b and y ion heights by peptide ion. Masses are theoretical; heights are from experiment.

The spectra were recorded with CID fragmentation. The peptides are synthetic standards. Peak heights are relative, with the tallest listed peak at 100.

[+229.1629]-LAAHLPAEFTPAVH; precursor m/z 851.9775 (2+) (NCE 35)
255.145	2	y2
326.182	2	y3
343.254	4	b1
400.701	1	y7++
414.291	6	b2
423.235	25	y4
452.284	1	b7++
484.745	2	y9++
485.328	10	b3
516.806	8	b8++
524.283	5	y5
590.340	16	b9++
609.817	2	y11++
622.387	29	b4
640.864	37	b10++
671.351	7	y6
680.854	3	y13++
689.390	10	b11++
724.909	100	b12++
735.471	68	b5
774.443	73	b13++
800.394	3	y7
832.524	1	b6
903.561	4	b7
968.484	38	y9
1032.604	12	b8
1081.568	7	y10
1179.672	14	b9
1218.627	8	y11
1280.720	23	b10
1289.664	3	y12
1360.701	5	y13
1448.810	5	b12
1547.878	26	b13

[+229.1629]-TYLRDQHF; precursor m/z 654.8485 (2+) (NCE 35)
303.145	7	y2
331.218	5	b1
382.237	4	b4++
431.204	5	y3
439.750	23	b5++
489.743	5	y7++
494.281	4	b2
503.780	18	b6++
546.231	6	y4
572.309	100	b7++
607.365	27	b3
702.332	3	y5
763.466	6	b4
815.416	5	y6
878.493	39	b5
978.479	5	y7
1006.552	5	b6

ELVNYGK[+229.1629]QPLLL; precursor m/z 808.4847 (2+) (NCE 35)
342.202	1	b3
455.323	22	y4
456.245	9	b4
517.298	3	b7++
580.866	4	y8++
583.381	4	y5
619.309	4	b5
629.853	7	b9++
637.887	21	y9++
676.330	3	b6
686.395	35	b10++
687.421	19	y10++
742.937	100	b11++
743.963	44	y11++
940.639	3	y6
997.661	21	y7
1033.588	10	b7
1160.724	4	y8
1161.646	38	b8
1274.767	6	y9

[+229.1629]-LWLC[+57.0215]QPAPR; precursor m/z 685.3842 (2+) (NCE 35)
272.172	5	y2
343.254	46	b1
440.262	22	y4
529.334	32	b2
568.320	8	y5
642.418	34	b3
728.351	37	y6
802.448	16	b4
841.435	46	y7
930.507	45	b5
1027.514	100	y8
1098.597	37	b7
1195.650	3	b8

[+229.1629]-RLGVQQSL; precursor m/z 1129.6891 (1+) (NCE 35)
386.271	23	b1
475.251	2	y4
499.355	7	b2
556.377	9	b3
574.320	4	y5
631.341	2	y6
655.445	24	b4
744.425	20	y7
783.504	53	b5
911.562	54	b6
998.594	100	b7

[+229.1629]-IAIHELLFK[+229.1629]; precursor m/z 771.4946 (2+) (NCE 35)
332.721	2	b4++
343.254	37	b1
375.260	2	y4++
376.276	31	y1
397.242	2	b5++
414.291	78	b2
453.784	4	b6++
508.311	4	y6++
510.326	1	b7++
523.344	67	y2
527.375	66	b3
564.853	4	y7++
600.371	5	y8++
636.428	57	y3
664.434	38	b4
749.512	73	y4
793.477	47	b5
878.555	54	y5
906.561	38	b6
1015.614	100	y6
1019.645	41	b7
1128.698	30	y7
1166.714	20	b8
1199.735	38	y8

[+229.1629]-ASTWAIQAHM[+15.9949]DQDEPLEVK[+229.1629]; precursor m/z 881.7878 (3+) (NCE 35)
301.207	4	b1
359.239	2	y4++
376.276	29	y1
388.239	2	b2
475.344	20	y2
489.287	9	b3
529.800	7	y7++
598.325	27	b9++
604.387	13	y3
671.842	13	b10++
675.366	13	b4
717.471	9	y4
724.861	4	y10++
729.356	18	b11++
746.403	36	b5
793.390	38	y11++
814.524	100	y5
828.909	18	y12++
850.899	73	b13++
859.488	38	b6
915.420	49	b14++
943.566	44	y6
949.480	4	y14++
963.946	2	b15++
984.999	4	y15++
987.546	33	b7
1020.488	7	b16++
1058.583	62	b8
1078.038	4	y16++
1085.010	13	b17++
1134.544	18	b18++
1172.078	4	y18++
1186.652	16	y8
1195.642	7	b9
1301.679	18	y9
1448.714	7	y10
1585.763	2	b12

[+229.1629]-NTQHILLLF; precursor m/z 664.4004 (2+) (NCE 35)
279.170	2	y2
355.693	17	b4++
412.235	38	b5++
468.777	100	b6++
505.338	2	y4
525.319	58	b7++
573.319	7	b3
581.861	84	b8++
710.378	9	b4
823.462	11	b5
936.546	7	b6
1049.630	2	b7

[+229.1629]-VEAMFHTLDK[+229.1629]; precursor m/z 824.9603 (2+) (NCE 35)
329.239	12	b1
376.276	100	y1
458.281	29	b2
472.747	1	b6++
491.303	23	y2
529.318	29	b3
604.387	25	y3
637.326	3	b9++
660.359	46	b4
705.434	42	y4
807.427	61	b5
842.493	37	y5
944.486	28	b6
989.562	35	y6
1045.534	19	b7
1120.602	17	y7
1158.618	12	b8
1191.639	27	y8
1273.645	97	b9
1320.682	17	y9

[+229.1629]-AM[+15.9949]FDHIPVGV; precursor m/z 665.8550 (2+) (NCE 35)
274.176	2	y3
371.229	80	y4
424.202	21	b5++
480.744	28	b6++
484.313	7	y5
529.271	11	b7++
578.805	30	b8++
607.315	10	b9++
621.372	3	y6
710.338	8	b4
847.397	22	b5
960.481	100	b6